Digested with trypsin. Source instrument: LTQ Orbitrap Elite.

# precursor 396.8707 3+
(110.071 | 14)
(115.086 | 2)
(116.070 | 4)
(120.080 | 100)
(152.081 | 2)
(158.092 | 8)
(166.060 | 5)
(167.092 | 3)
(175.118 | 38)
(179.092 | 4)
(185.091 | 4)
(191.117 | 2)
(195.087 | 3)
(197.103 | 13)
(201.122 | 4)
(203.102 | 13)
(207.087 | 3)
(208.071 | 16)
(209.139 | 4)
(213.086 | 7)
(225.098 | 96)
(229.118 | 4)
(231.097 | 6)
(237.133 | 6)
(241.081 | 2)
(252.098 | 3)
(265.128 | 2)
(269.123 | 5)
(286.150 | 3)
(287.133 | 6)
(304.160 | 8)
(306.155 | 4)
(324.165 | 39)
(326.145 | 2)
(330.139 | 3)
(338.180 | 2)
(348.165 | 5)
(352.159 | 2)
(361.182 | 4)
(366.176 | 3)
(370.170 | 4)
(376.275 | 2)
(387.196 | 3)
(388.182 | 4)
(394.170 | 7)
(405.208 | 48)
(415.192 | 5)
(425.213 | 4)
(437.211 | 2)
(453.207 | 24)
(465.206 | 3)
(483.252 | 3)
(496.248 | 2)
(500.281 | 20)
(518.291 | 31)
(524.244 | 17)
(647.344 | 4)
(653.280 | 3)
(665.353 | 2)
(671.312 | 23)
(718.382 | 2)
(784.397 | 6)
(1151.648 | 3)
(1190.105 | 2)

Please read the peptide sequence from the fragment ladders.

For the precursor at m/z 396.8707 in charge state 3+, the neutral mass is 1187.590 Da.

y ions in order from the C-terminus, measured from water plus a proton (19.018):
y1 175.118: +156.100 = R
y2 304.160: +129.042 = E
y3 405.208: +101.048 = T
y4 518.291: +113.083 = L/I
y5 665.353: +147.062 = F
How far from the last y ion to MH+? 523.24 = a gap, not read here

b fragments, read from the N-terminus, starting with one proton (1.007):
b2 225.098: +224.091 = a gap, perhaps H + S
b3 324.165: +99.067 = V
b4 453.207: +129.042 = E
b5 524.244: +71.037 = A
b6 671.312: +147.068 = F
b7 784.397: +113.085 = L/I
Taking water and the last b ion from MH+ leaves 386.19 = a gap, not read here

What the steps support is [gap 224.091]VEAFLTER; they leave the rest open. Leu and Ile weigh the same, so both are written L.

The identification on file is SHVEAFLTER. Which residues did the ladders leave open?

224.091: SH, 224.091 by calculation
Calculated mass 1187.593 Da; observed 1187.590 Da.

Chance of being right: 99%
Matched peaks:
mz,ion
110.071,immonium H
120.080,immonium F
158.092,y1-NH3
175.118,y1
197.103,a2
201.122,int(VE-CO)
203.102,int(TE-CO)
207.087,b2-H2O
209.139,int(HV-CO)
213.086,int(TE-H2O)
225.098,b2
229.118,int(VE)
231.097,int(TE)
237.133,int(HV)
286.150,y2-H2O
287.133,y2-NH3
304.160,y2
306.155,b3-H2O
324.165,b3
348.165,int(HVE-H2O)
366.176,int(HVE)
387.196,y3-H2O
388.182,y3-NH3
405.208,y3
425.213,a4
437.211,int(HVEA)
453.207,b4
496.248,a5
500.281,y4-H2O
518.291,y4
524.244,b5
647.344,y5-H2O
665.353,y5
671.312,b6
718.382,y6-H2O
784.397,b7